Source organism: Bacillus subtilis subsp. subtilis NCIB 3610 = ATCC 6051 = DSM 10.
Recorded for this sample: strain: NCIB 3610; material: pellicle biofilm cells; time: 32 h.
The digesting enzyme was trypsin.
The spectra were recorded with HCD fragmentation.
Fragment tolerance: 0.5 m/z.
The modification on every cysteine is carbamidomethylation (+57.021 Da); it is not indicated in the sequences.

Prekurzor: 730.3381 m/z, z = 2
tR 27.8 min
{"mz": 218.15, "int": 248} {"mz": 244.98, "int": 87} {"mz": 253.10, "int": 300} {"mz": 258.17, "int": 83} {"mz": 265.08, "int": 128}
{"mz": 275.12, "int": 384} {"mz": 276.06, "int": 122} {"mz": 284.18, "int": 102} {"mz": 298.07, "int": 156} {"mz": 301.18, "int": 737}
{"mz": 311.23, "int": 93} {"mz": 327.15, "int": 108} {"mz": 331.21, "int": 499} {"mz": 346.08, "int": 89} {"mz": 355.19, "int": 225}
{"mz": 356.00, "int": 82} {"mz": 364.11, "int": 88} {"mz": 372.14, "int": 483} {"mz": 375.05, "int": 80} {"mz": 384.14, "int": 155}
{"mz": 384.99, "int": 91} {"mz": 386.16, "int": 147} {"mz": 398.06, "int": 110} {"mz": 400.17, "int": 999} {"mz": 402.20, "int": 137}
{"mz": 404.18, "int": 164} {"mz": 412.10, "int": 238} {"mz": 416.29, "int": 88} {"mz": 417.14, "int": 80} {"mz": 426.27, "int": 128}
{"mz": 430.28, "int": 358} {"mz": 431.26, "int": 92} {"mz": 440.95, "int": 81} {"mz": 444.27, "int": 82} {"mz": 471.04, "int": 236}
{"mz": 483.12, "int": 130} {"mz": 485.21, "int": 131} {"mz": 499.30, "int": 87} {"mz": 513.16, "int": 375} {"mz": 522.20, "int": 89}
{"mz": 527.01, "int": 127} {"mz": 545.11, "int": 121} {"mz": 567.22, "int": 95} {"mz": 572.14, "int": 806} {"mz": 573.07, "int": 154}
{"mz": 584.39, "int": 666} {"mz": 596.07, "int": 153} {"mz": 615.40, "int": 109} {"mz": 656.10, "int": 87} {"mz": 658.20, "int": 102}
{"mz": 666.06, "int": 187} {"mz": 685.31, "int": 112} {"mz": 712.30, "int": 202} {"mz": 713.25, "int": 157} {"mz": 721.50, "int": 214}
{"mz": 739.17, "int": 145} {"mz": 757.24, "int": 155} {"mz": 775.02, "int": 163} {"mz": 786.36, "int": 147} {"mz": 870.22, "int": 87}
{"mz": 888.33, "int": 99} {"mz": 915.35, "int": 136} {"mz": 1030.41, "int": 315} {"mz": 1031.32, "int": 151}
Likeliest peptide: EYHDETLPAEGAK
Confidence: 99%
Modified residues: none
Calculated mass: 1458.6627 Da
Cleavages seen: 9 of 12
From protein: Phosphomethylpyrimidine synthase (thiC, P45740)
Position in protein: 522-534
Residues whose order the peaks leave open: E1-Y2, P8-A9, A12-K13
Labelled peaks: y2 218.15, a2 265.08, y3 275.12, y4-H2O 386.16, a3 402.20, y4 404.18, b3-H2O 412.10, b3 430.28, b3 iso1 431.26, b4 545.11, y6 572.14, y6 iso1 573.07, y11 2+ 584.39, b5-H2O 656.10, y7 685.31, precursor-H2O 2+ 721.50, b6-H2O 757.24, y8 786.36, b7-H2O 870.22, b7 888.33, y9 915.35, y10 1030.41, y10 iso1 1031.32